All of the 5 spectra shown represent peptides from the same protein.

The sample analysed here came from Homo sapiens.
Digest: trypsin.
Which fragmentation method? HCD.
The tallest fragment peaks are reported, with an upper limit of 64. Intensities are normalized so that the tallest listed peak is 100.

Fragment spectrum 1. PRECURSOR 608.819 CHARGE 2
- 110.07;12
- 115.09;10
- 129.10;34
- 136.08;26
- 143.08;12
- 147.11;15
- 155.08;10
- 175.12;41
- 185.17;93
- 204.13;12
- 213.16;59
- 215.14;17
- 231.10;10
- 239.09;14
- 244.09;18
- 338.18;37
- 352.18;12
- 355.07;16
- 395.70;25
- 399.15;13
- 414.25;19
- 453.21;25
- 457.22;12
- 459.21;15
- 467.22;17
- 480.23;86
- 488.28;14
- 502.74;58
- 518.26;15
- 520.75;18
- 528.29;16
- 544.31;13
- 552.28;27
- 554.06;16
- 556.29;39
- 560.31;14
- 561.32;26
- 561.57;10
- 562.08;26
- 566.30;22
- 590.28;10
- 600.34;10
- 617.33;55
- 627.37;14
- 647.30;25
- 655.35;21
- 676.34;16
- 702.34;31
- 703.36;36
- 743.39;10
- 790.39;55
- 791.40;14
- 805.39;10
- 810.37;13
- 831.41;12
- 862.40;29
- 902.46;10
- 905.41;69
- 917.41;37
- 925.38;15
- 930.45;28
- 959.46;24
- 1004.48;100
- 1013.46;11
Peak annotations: 175.12 y1 +R, 338.18 y2 +Y, 467.22 y3 +Q[Deamidated], 566.30 y4 +V, 703.36 y5 +H, 352.18 y5++, 790.39 y6 +S, 395.70 y6++, 905.41 y7 +D, 453.21 y7++, 1004.48 y8 +V, 502.74 y8++, 552.28 y9++ +V, 213.16 b2 +LV, 185.17 a2, 110.07 Imm-H, 136.08 Imm-Y
Best candidate: LVVDSHVQ[Deamidated]YR 99%

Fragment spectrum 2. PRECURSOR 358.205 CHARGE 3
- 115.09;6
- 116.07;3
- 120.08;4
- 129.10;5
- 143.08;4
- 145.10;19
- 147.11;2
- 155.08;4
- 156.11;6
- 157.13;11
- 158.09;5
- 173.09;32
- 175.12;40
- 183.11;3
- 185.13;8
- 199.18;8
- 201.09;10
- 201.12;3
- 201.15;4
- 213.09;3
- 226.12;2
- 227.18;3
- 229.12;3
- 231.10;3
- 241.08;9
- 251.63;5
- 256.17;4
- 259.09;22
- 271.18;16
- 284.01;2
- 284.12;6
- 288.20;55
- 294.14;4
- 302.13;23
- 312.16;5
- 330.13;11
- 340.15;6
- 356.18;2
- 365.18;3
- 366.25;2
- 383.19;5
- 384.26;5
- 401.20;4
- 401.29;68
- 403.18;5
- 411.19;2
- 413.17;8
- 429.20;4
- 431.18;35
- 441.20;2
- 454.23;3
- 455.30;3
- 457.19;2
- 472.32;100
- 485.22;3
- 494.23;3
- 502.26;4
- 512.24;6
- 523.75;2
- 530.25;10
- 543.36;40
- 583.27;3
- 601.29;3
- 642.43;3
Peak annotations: 175.12 y1 +R, 288.20 y2 +I, 401.29 y3 +L, 201.15 y3++, 472.32 y4 +A, 543.36 y5 +A, 642.43 y6 +V, 173.09 b2 +TA, 302.13 b3 +E, 431.18 b4 +E, 530.25 b5 +V, 601.29 b6 +A, 158.09 y1-NH3, 271.18 y2-NH3, 384.26 y3-NH3, 455.30 y4-NH3, 155.08 b2-H2O, 284.12 b3-H2O, 413.17 b4-H2O, 512.24 b5-H2O, 583.27 b6-H2O, 145.10 a2, 403.18 a4, 115.09 AA-CO internal, 143.08 AA internal, 157.13 AL-CO internal, 185.13 AL internal, 199.18 LI-CO internal, 201.09 AE internal, 201.12 EV-CO internal, 227.18 LI internal, 229.12 EV internal, 231.10 EE-CO internal, 241.08 EE-H2O internal, 256.17 AAL internal, 259.09 EE internal, 330.13 AEE internal, 429.20 AEEV internal
Best candidate: TAEEVAALIR 99%

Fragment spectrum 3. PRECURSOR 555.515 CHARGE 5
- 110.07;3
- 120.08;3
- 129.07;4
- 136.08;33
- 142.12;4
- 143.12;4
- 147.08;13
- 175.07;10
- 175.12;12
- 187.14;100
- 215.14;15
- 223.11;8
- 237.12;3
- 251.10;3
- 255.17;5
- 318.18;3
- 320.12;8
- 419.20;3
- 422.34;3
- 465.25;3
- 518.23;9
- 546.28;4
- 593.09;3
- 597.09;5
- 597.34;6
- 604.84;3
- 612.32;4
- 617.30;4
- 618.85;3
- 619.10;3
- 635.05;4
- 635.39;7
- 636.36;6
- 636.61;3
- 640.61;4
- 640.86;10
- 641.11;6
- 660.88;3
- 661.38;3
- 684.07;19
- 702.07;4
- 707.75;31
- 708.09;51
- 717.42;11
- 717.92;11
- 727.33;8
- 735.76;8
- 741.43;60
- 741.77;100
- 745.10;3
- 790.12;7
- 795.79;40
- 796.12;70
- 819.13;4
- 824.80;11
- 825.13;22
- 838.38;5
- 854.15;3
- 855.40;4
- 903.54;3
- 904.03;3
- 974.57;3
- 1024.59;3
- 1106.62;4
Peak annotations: 175.12 y1 +R, 518.23 y4 +NND, 617.30 y5 +V, 660.88 y11++, 717.42 y12++ +L, 635.05 y16+++, 684.07 y17+++ +F, 707.75 y18+++ +A, 741.43 y19+++ +T, 795.79 y20+++ +Y, 824.80 y21+++ +S, 215.14 b2 +TI, 251.10 y4-NH3++, 187.14 a2, 147.08 SS-CO internal, 175.07 SS internal, 110.07 Imm-H, 120.08 Imm-F, 136.08 Imm-Y, 635.39 y16+++ 13C, 661.38 y11++ 13C, 708.09 y18+++ 13C, 717.92 y12++ 13C, 741.77 y19+++ 13C, 796.12 y20+++ 13C, 825.13 y21+++ 13C
Best candidate: TISSYTAFSRLILILRALHVNNDR 99%

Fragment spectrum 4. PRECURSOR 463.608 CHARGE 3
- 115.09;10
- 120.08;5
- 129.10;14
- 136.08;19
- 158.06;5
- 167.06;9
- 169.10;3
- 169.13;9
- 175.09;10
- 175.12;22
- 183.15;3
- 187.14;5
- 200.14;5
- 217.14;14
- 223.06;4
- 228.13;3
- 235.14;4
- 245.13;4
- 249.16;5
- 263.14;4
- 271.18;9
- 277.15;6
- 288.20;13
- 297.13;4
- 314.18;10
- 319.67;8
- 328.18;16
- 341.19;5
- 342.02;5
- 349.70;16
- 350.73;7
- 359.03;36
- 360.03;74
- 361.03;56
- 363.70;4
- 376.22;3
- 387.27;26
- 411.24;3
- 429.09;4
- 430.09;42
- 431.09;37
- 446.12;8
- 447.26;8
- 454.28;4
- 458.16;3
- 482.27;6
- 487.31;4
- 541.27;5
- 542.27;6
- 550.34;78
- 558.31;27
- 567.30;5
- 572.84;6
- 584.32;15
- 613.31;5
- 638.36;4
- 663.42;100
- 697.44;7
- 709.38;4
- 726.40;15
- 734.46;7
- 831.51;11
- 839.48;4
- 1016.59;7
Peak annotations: 175.12 y1 +R, 288.20 y2 +L, 387.27 y3 +V, 550.34 y4 +Y, 663.42 y5 +L, 734.46 y6 +A, 831.51 y7 +P, 1016.59 y9 +AN, 572.84 y10++ +K, 245.13 b2 +IM, 558.31 b5 +KAN, 328.18 b6++ +P, 726.40 b7 +A, 363.70 b7++, 839.48 b8 +L, 271.18 y2-NH3, 319.67 b6-NH3++, 709.38 b7-NH3, 411.24 b8-H2O++, 217.14 a2, 169.10 PA internal, 200.14 KA internal, 235.14 YV-CO internal, 249.16 LY-CO internal, 263.14 YV internal, 277.15 LY internal, 314.18 KAN internal, 376.22 LYV internal, 136.08 Imm-Y
Best candidate: IMKANPALYVLR 99%

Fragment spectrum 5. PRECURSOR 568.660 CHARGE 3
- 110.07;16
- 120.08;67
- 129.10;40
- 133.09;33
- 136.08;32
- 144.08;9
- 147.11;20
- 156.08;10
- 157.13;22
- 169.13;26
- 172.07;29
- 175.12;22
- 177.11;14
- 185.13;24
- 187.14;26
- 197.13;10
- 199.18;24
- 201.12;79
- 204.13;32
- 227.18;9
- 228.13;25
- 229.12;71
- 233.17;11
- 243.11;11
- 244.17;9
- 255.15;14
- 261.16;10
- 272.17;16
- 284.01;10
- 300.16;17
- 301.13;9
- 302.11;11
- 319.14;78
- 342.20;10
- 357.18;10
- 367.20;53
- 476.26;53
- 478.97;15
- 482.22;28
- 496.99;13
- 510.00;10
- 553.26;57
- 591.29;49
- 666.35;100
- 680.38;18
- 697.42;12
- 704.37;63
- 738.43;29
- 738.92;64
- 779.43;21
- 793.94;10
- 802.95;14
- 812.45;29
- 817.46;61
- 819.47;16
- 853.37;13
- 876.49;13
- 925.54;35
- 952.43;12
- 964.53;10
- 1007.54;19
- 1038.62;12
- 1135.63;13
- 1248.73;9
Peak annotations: 147.11 y1 +K, 204.13 y2 +G, 367.20 y3 +Y, 482.22 y4 +D, 553.26 y5 +A, 666.35 y6 +L, 779.43 y7 +I, 1007.54 y9 +DL, 1135.63 y10 +K, 1248.73 y11 +L, 738.43 y13++ +VQ, 802.95 y14++ +E, 229.12 b2 +VE, 697.42 b6, 812.45 b7 +D, 925.54 b8 +L, 1038.62 b9 +I, 129.10 y1-H2O, 793.94 y14-H2O++, 201.12 a2, 157.13 LA-CO internal, 185.13 LA internal, 199.18 LI-CO internal, 227.18 LI internal, 228.13 VQ internal, 300.16 LAD internal, 342.20 DLI internal, 357.18 EVQ internal, 136.08 Imm-Y
Best candidate: VEVQLKDLILADYGK 99%

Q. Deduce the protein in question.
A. Pre-mRNA-processing-splicing factor 8 (PRPF8, Q6P2Q9).